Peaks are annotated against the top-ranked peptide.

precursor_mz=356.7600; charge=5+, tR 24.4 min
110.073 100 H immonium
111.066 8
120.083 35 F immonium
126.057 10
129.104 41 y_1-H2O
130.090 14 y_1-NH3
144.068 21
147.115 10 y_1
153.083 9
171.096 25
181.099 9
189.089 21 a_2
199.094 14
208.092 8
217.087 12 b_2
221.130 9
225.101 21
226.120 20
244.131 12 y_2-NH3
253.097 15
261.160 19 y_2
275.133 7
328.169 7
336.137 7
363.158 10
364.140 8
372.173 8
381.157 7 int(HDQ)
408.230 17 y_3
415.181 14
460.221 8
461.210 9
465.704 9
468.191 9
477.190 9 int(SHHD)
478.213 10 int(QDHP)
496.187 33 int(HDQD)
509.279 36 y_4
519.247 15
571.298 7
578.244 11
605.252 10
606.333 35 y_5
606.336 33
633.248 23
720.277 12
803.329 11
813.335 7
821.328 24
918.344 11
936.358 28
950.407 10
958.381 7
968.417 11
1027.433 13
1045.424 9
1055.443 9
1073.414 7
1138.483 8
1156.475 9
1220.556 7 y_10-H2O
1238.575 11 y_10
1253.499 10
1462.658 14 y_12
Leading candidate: TDTSHHDQDHPTFNK (99%)
Formula: C74H106N24O28 | Error: +1.6 ppm | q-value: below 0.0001 | Protein: Alpha-1-antitrypsin (SERPINA1, P01009) | Location: 35-49 | Precursor neutral mass: 1778.764 Da | Order not fixed by the main ion series: T1-D2, S4-H5, H6-H10

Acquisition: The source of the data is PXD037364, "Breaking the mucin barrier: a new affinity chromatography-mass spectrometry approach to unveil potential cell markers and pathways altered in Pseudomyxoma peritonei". Organisms in this study: Homo sapiens and Trypanosoma cruzi cruzi. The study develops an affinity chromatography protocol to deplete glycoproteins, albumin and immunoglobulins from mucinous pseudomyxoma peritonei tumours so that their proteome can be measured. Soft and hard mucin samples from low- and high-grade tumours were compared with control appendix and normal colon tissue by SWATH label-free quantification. Proteins were digested with trypsin. Instrument | TripleTOF 6600.